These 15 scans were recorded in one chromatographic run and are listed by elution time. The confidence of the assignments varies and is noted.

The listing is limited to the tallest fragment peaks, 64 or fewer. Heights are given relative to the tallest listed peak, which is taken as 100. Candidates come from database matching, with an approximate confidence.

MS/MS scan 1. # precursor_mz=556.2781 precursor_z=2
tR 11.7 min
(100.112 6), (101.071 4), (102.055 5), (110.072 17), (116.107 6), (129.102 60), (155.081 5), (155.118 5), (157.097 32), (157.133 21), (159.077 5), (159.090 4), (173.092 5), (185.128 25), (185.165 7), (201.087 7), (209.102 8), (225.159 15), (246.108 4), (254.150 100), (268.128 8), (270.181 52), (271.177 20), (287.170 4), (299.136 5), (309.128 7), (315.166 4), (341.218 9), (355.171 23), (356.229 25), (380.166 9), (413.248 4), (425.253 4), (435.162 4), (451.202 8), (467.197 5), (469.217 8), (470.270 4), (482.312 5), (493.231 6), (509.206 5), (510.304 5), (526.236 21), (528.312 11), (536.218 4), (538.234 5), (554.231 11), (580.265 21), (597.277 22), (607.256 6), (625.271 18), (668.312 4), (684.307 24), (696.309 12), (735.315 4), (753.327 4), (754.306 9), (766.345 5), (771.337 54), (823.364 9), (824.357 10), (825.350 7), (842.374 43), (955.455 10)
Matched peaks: y3 +HAQ (355.171), y4 +N (469.217), y5 +G (526.236), y6 +A (597.277), y6++ (299.136), y7 +S (684.307), y8 +S (771.337), y9 +A (842.374), y10 +I (955.455), b2 +GV (157.097), b3 +I (270.181), b4 +A (341.218), y2-NH3 (201.087), y4-H2O (451.202), y5-NH3 (509.206), y8-H2O (753.327), y8-NH3 (754.306), y9-H2O (824.357), y9-NH3 (825.350), a2 (129.102), internal IA-CO (157.133), internal AS (159.077), internal IA (185.128), internal HA (209.102), internal ASS (246.108), internal GNH (309.128), internal AGNH (380.166), imm Q (101.071), imm H (110.072)
Sequence: GVIASSAGNHAQ 99%
Molecular formula: C45H74N16O17 | Explained intensity: 58% | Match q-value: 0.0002 | Termini: one end was not made by the enzyme

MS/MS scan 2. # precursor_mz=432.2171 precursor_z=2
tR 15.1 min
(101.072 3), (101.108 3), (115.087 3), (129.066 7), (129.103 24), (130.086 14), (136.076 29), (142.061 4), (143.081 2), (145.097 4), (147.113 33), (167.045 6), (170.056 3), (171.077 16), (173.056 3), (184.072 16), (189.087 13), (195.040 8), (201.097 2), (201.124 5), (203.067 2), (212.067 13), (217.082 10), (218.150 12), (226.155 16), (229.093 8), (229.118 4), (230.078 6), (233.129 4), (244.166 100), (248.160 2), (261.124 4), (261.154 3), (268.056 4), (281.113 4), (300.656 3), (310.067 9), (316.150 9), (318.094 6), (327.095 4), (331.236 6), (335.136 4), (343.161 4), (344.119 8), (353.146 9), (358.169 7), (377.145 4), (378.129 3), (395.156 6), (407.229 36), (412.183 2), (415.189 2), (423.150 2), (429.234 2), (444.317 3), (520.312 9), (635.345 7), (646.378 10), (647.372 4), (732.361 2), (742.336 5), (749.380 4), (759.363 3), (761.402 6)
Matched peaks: y1 +K (147.113), y2 +P (244.166), y3 +Y (407.229), y4 +I (520.312), y5 +D (635.345), y6 +N (749.380), b2 +NN (229.093), b3 +D (344.119), y1-H2O (129.103), y1-NH3 (130.086), y2-H2O (226.155), y6-NH3 (732.361), b2-NH3 (212.067), b3-NH3 (327.095), a2 (201.097), internal DI-CO (201.124), internal DI (229.118), internal ND (230.078), internal YP-CO (233.129), internal YP (261.124), internal NDI (343.161), imm K (101.108), imm Y (136.076)
Sequence: NNDIYPK 99%
Molecular formula: C38H58N10O13 | Explained intensity: 59% | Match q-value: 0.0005 | Termini: one end was not made by the enzyme

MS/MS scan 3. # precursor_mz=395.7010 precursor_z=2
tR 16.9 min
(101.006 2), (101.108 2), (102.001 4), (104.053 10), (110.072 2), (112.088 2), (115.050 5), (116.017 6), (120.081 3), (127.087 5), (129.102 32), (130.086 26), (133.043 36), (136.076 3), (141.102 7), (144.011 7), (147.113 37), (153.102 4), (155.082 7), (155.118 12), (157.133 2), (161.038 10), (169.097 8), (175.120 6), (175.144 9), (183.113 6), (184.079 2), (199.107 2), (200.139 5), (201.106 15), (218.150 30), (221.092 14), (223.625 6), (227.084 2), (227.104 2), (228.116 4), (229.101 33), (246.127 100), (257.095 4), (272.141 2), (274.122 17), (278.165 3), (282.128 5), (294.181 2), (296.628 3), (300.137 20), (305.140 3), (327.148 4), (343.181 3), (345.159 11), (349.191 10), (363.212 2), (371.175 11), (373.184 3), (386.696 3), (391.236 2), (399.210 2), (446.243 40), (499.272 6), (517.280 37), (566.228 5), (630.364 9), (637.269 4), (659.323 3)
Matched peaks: y1 +K (147.113), y2 +A (218.150), y3 +M (349.191), y4 +P (446.243), y4++ (223.625), y5 +A (517.280), y6 +L (630.364), b2 +C[+57.0215]L (274.122), b3 +A (345.159), y1-H2O (129.102), y1-NH3 (130.086), y2-H2O (200.139), b3-H2O (327.148), a1 (133.043), a2 (246.127), p-H2O++ (386.696), internal AP-CO (141.102), internal AP (169.097), internal PM-CO (201.106), internal PM (229.101), internal APM (300.137), internal APMA (371.175), imm K (101.108), imm M (104.053)
Sequence: C[+57.0215]LAPMAK 99%
Molecular formula: C33H59N9O9S2 | Explained intensity: 75% | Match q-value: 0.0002 | Termini: one end was not made by the enzyme

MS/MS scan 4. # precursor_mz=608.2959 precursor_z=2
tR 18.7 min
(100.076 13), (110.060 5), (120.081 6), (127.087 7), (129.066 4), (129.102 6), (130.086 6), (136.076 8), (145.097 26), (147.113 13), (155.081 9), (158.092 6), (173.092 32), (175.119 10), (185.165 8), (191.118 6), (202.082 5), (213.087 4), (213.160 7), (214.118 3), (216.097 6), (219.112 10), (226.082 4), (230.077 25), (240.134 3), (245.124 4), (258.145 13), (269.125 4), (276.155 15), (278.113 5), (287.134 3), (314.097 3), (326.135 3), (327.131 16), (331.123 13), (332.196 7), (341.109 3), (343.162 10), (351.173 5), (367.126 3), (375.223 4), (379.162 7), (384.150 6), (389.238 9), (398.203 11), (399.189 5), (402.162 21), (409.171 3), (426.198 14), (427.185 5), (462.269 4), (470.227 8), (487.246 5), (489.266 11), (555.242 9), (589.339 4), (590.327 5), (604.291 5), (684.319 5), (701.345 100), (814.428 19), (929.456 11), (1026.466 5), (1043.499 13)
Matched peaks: y1 +K (147.113), y2 +E (276.155), y3 +V (375.223), y4 +N (489.266), y5 +D (604.291), y6 +P (701.345), y6++ (351.173), y7 +L (814.428), y8 +D (929.456), y9 +N (1043.499), b2 +AT (173.092), b3 +N (287.134), b4 +D (402.162), y1-H2O (129.102), y1-NH3 (130.086), y2-H2O (258.145), y6-NH3 (684.319), y9-NH3 (1026.466), b2-H2O (155.081), b3-H2O (269.125), b4-H2O (384.150), a2 (145.097), internal ND-CO (202.082), internal PD (213.087), internal NV (214.118), internal TN (216.097), internal ND (230.077), internal PDN (327.131), internal TND (331.123), internal NDL (343.162), internal PDNV (426.198), internal PDNVE (555.242)
Sequence: ATNDLPDNVEK 99%
Molecular formula: C50H82N14O21 | Explained intensity: 70% | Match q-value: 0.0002 | Termini: one end was not made by the enzyme

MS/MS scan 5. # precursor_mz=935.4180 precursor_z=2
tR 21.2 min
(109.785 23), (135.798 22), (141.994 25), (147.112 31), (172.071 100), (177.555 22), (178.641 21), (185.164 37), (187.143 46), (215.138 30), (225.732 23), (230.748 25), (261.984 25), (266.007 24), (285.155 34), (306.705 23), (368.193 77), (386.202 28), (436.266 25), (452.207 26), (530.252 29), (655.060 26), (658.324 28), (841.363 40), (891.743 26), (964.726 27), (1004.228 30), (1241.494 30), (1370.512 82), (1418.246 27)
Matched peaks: y1 +K (147.112), y8 (841.363), y12 (1241.494), b2 +GN (172.071), b3 +I (285.155), b4 +T (386.202), b4-H2O (368.193)
Sequence: GNITIENNGDGSGTYNDK picked at isotope +1 90%
Molecular formula: C75H117N23O33 | Explained intensity: 34% | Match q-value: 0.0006

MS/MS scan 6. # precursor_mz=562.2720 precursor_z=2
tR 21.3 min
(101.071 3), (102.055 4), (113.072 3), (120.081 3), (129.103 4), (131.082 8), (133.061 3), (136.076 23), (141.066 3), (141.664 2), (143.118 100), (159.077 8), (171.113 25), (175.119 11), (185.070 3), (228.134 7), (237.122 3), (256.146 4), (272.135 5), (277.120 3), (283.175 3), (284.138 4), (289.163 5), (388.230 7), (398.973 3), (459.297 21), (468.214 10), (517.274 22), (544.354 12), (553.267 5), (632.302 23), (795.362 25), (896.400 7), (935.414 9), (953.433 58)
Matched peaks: y1 +R (175.119), y2 +N (289.163), y3 +V (388.230), y4 +E (517.274), y5 +D (632.302), y6 +Y (795.362), y7 +T (896.400), y8 +G (953.433), b2 +GI (171.113), b3 +G (228.134), y2-NH3 (272.135), y8-H2O (935.414), y8-H2O++ (468.214), a2 (143.118), p-H2O++ (553.267), internal GT-CO (131.082), internal GT-H2O (141.066), internal GT (159.077), imm E (102.055), imm Y (136.076)
Sequence: GIGTYDEVNR 99%
Molecular formula: C47H74N14O18 | Explained intensity: 83% | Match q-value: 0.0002 | Termini: one end was not made by the enzyme

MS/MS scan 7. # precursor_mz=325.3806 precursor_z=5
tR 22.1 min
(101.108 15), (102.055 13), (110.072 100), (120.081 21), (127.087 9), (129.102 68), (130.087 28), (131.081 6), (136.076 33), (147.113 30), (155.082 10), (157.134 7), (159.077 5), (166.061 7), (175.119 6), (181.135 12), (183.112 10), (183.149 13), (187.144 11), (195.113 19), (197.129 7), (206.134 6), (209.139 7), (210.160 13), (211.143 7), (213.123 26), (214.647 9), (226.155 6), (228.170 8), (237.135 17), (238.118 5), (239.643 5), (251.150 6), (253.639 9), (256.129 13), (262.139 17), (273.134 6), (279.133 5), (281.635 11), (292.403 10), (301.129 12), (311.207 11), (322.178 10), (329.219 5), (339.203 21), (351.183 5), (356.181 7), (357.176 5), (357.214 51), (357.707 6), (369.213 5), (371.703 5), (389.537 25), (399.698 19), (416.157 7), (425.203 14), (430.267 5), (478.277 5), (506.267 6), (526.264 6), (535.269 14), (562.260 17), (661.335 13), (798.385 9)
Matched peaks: y1 +K (147.113), y2 +D (262.139), y3 +Y (425.203), y4 +H (562.260), y4++ (281.635), y5 +V (661.335), y6 +H (798.385), y6++ (399.698), y9++ +GTI (535.269), y10+++ +P (389.537), b2 +KV (228.170), b3 +E (357.214), y1-H2O (129.102), y1-NH3 (130.087), y9-H2O++ (526.264), b2-H2O (210.160), b2-NH3 (211.143), b3-H2O (339.203), a1 (101.108), a3 (329.219), internal PG-CO (127.087), internal GT-CO (131.081), internal PG (155.082), internal GT (159.077), internal VP (197.129), internal HV-CO (209.139), internal HV (237.135), internal PGT-H2O (238.118), internal IH (251.150), internal PGT (256.129), internal HY-CO (273.134), internal HY (301.129), internal PGTI (369.213), internal HYD (416.157), imm E (102.055), imm H (110.072), imm Y (136.076)
Sequence: KVEVPGTIHVHYDK picked at isotope +1 99%
Molecular formula: C74H116N20O21 | Explained intensity: 73% | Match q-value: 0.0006

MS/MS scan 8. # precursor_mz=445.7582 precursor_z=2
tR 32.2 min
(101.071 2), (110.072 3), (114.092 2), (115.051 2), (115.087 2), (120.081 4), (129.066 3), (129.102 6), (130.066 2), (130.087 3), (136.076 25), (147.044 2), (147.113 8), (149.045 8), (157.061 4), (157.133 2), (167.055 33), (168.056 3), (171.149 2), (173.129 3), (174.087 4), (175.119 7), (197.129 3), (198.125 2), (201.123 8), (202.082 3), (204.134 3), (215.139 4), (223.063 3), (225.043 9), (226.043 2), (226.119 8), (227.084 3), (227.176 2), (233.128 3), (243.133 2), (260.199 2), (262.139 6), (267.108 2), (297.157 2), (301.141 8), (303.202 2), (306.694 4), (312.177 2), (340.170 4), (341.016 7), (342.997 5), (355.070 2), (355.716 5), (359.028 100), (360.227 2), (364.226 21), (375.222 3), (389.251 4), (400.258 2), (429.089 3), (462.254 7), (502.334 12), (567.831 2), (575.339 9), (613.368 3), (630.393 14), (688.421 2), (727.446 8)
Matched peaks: y1 +K (147.113), y2 +D (262.139), y3 +L (375.222), y4 +S (462.254), y5 +L (575.339), y6 +L (688.421), b2 +NS (202.082), y1-H2O (129.102), y1-NH3 (130.087), b3-H2O (297.157), a2 (174.087)
Sequence: NSLLSLDK picked at isotope +1 90%
Molecular formula: C38H68N10O14 | Explained intensity: 12% | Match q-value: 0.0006

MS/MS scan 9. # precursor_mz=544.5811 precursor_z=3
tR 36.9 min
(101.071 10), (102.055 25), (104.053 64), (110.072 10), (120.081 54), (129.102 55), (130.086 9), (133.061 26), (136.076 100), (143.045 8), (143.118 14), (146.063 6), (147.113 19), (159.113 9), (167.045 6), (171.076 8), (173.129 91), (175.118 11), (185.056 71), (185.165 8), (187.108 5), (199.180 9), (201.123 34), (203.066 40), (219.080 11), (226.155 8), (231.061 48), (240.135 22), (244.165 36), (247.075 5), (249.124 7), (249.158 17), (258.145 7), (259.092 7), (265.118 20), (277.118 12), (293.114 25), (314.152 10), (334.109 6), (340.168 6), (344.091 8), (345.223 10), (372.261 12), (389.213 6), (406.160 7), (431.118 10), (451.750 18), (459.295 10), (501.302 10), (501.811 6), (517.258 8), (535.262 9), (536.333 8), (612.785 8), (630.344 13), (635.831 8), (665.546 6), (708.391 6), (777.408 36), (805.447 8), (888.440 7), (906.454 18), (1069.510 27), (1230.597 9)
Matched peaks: y1 +K (147.113), y2 +P (244.165), y3 +K (372.261), y4 +E (501.302), y5 +E (630.344), y6 +F (777.408), y6++ (389.213), y7 +E (906.454), y8 +Y (1069.510), y8++ (535.262), b2 +DD (231.061), y1-H2O (129.102), y1-NH3 (130.086), y2-H2O (226.155), y7-H2O (888.440), b3-H2O (344.091), b4-H2O (431.118), a2 (203.066), a3 (334.109), internal SI-CO (173.129), internal SI (201.123), internal MS (219.080), internal EK-H2O (240.135), internal DM (247.075), internal EF-CO (249.124), internal EK (258.145), internal EE (259.092), internal YE-CO (265.118), internal EF (277.118), internal YE (293.114), internal EFE (406.160), imm E (102.055), imm M (104.053), imm F (120.081), imm Y (136.076)
Sequence: DDMSIYEFEEKPK picked at isotope +1 99%
Molecular formula: C72H107N15O26S | Explained intensity: 72% | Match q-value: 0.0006

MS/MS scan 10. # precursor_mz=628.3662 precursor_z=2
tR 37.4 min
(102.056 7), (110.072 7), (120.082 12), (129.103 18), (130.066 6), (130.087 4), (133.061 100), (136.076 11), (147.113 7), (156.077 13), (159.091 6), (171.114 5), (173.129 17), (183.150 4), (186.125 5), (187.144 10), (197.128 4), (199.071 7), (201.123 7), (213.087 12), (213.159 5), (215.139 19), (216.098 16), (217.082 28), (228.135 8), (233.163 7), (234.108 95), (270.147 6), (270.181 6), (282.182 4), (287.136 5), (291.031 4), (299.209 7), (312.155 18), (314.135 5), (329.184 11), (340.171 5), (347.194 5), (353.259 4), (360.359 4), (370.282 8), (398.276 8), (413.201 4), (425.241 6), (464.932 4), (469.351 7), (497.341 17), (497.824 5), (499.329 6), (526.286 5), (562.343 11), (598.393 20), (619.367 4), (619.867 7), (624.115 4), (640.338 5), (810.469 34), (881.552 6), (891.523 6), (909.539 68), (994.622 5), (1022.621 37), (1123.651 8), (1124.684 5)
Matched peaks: y1 +N (133.061), y2 +T (234.108), y3 +L (347.194), b2 +KG (186.125), b3 +I (299.209), b4 +V (398.276), b5 +V (497.341), b6 +T (598.393), b8 +PD (810.469), b9 +V (909.539), b10 +L (1022.621), b11 +T (1123.651), b11++ (562.343), y2-H2O (216.098), y2-NH3 (217.082), y3-H2O (329.184), y6-H2O (640.338), b3-NH3 (282.182), b9-H2O (891.523), a4 (370.282), a5 (469.351), a9 (881.552), p-H2O++ (619.367), internal GI (171.114), internal VT-CO (173.129), internal LT-CO (187.144), internal LT-H2O (197.128), internal VT (201.123), internal PD (213.087), internal IV (213.159), internal LT (215.139), internal GIV (270.181), internal PDV (312.155), internal TPD (314.135), internal VTPD (413.201), internal PDVL (425.241), internal PDVLT (526.286)
Sequence: KGIVVTPDVLTN 99%
Molecular formula: C56H98N14O18 | Explained intensity: 78% | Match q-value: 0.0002 | Termini: one end was not made by the enzyme

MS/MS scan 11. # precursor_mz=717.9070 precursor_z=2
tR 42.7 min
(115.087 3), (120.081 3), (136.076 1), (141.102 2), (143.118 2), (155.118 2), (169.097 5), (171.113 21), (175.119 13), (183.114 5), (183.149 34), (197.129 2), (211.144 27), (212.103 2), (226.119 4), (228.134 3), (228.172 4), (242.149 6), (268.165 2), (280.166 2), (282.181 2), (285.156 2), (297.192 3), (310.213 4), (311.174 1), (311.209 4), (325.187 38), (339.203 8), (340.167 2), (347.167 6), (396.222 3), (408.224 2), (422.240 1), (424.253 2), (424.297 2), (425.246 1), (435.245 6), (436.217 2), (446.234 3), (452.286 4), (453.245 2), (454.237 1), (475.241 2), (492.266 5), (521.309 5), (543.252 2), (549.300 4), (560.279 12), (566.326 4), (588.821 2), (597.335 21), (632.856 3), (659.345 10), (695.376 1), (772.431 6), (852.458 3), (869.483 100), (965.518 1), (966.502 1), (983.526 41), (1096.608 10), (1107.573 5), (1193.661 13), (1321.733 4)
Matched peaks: y1 +R (175.119), y3 +GD (347.167), y4 +V (446.234), y5 +N (560.279), y6 +V (659.345), y7 +I (772.431), y8 +P (869.483), y8++ (435.245), y9 +N (983.526), y9++ (492.266), y10 +L (1096.608), y11 +P (1193.661), y11++ (597.335), y12++ +A (632.856), y13 +G (1321.733), b2 +IG (171.113), b3 +A (242.149), b4 +P (339.203), b5 +L (452.286), b6 +N (566.326), y5-NH3 (543.252), y8-NH3 (852.458), y9-H2O (965.518), y9-NH3 (966.502), y11-NH3++ (588.821), b6-NH3 (549.300), a2 (143.118), a4 (311.209), internal AP-CO (141.102), internal AP (169.097), internal PL-CO (183.149), internal PL (211.144), internal NP (212.103), internal GAP (226.119), internal LN (228.134), internal APL (282.181), internal PIV (310.213), internal PLN (325.187), internal APLN (396.222), internal PLNP (422.240), internal NPIV (424.253)
Sequence: IGAPLNPIVNVGDR 99%
Molecular formula: C63H107N19O19 | Explained intensity: 89% | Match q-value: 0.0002 | Termini: one end was not made by the enzyme

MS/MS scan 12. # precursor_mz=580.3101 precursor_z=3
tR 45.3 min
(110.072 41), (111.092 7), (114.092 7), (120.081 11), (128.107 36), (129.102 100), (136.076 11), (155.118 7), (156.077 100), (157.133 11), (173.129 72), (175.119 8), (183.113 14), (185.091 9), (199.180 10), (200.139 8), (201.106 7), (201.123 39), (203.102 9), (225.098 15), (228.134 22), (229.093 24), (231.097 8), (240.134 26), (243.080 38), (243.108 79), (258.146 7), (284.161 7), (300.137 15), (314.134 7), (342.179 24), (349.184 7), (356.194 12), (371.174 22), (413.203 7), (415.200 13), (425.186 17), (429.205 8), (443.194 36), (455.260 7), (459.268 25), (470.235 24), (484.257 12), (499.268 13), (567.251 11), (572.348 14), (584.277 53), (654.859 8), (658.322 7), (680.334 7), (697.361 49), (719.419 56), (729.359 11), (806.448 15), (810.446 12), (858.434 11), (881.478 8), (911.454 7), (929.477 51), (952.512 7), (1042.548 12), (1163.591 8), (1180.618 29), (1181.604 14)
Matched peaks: y1 +H (156.077), y2 +S (243.108), y3 +L (356.194), y4 +N (470.235), y5 +N (584.277), y6 +L (697.361), y6++ (349.184), y7 +I (810.446), y8 +A (881.478), y9 +A (952.512), y11 +PM (1180.618), y12++ +K (654.859), b2 +VT (201.123), b8 (858.434), b9 +A (929.477), b10 +I (1042.548), y2-H2O (225.098), y5-NH3 (567.251), y6-NH3 (680.334), y11-NH3 (1163.591), b2-H2O (183.113), b3-H2O (284.161), b4-H2O (413.203), b9-H2O (911.454), a2 (173.129), internal TT-H2O (185.091), internal LN-CO (200.139), internal TT (203.102), internal LN (228.134), internal NN (229.093), internal TE (231.097), internal EK-H2O (240.134), internal EK (258.146), internal PMA (300.137), internal LNN (342.179), internal PMAA (371.174), internal NNLS (429.205), internal ILNN (455.260), internal PMAAI (484.257), imm H (110.072)
Sequence: VTTEKPMAAILNNLSH 99%
Molecular formula: C75H127N21O24S | Explained intensity: 65% | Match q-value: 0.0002 | Termini: one end was not made by the enzyme

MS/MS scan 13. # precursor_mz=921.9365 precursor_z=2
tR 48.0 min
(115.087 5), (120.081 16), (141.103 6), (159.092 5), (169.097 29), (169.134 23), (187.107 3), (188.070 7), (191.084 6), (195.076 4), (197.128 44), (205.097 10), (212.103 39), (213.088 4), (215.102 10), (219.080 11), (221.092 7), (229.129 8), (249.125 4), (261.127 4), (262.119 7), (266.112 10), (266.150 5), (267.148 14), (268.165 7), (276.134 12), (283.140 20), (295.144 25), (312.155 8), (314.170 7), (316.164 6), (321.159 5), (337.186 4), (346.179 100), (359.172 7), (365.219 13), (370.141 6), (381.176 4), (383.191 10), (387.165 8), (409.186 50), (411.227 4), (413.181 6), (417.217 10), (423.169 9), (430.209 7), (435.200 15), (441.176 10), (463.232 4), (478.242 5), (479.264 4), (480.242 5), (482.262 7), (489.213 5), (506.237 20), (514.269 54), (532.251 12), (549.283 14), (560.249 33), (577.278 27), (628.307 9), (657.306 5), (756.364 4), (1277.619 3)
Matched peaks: y1 +W (205.097), y2 +A (276.134), y3 +M[+15.9949] (423.169), b2 +VD (215.102), b3 +V (314.170), b4 +P (411.227), b5 +A (482.262), y3-CH4SO (359.172), a2 (187.107), imm W (159.092)
Sequence: VDVPAPDVNTNGQIM[+15.9949]AW 80%

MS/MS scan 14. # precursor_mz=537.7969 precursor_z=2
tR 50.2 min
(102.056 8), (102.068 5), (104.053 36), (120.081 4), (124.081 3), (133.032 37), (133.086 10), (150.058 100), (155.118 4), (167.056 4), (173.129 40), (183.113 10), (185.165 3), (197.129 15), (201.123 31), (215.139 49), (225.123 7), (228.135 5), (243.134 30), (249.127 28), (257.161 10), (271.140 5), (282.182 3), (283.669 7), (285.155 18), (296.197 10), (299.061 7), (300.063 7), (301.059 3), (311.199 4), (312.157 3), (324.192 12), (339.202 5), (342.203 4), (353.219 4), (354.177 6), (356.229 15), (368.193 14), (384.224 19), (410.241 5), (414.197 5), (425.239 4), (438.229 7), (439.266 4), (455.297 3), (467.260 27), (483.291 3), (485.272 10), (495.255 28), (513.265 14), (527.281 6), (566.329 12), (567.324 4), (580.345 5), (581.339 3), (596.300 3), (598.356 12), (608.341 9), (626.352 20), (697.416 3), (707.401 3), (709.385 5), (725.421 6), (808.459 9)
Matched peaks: y1 +M (150.058), y2 +V (249.127), b2 +EL (243.134), b3 +V (342.203), b6 +GGG (513.265), b7 +L (626.352), b8 +V (725.421), b2-H2O (225.123), b3-H2O (324.192), b6-H2O (495.255), b7-H2O (608.341), b9-H2O (808.459), a1 (102.056), a2 (215.139), a6 (485.272), a7 (598.356), internal VT-CO (173.129), internal VT-H2O (183.113), internal VT (201.123), internal GGL (228.135), internal VGGG (271.140), internal GGGL (285.155), imm M (104.053)
Sequence: ELVGGGLVTVM 99%
Molecular formula: C47H83N11O15S | Explained intensity: 62% | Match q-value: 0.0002 | Termini: one end was not made by the enzyme

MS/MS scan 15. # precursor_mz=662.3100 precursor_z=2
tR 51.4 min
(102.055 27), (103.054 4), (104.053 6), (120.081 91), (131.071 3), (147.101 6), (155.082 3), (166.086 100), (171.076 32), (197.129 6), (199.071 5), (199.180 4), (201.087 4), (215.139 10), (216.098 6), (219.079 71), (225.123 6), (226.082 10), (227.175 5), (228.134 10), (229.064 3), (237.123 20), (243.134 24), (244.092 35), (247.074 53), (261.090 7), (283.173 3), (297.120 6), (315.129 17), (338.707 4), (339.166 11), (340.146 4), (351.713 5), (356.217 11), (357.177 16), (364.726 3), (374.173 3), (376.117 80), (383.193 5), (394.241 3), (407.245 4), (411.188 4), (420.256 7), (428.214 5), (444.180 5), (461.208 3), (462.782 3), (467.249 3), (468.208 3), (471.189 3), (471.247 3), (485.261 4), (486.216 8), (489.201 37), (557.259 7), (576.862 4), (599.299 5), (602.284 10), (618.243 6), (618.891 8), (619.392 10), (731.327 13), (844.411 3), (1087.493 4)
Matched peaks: y1 +F (166.086), y2 +A (237.123), b2 +DM (247.074), b3 +E (376.117), b4 +L (489.201), b5 +I (602.284), b6 +E (731.327), b7 +L (844.411), b9 +NE (1087.493), b2-H2O (229.064), b4-H2O (471.189), a2 (219.079), a4 (461.208), internal LI-CO (199.180), internal EA (201.087), internal EL-CO (215.139), internal NE-CO (216.098), internal EL-H2O (225.123), internal NE-H2O (226.082), internal LI (227.175), internal LN (228.134), internal EL (243.134), internal NE (244.092), internal ME (261.090), internal NEA-H2O (297.120), internal NEA (315.129), internal ELN-H2O (339.166), internal ELI (356.217), internal ELN (357.177), internal MEL (374.173), internal LNEA (428.214), internal ELIE (485.261), internal ELNE (486.216), imm E (102.055), imm M (104.053), imm F (120.081)
Sequence: DMELIELNEAF 99%
Molecular formula: C58H90N12O21S | Explained intensity: 82% | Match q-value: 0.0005 | Termini: one end was not made by the enzyme

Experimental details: Digested with trypsin. Which instrument and fragmentation? Q Exactive HF and HCD.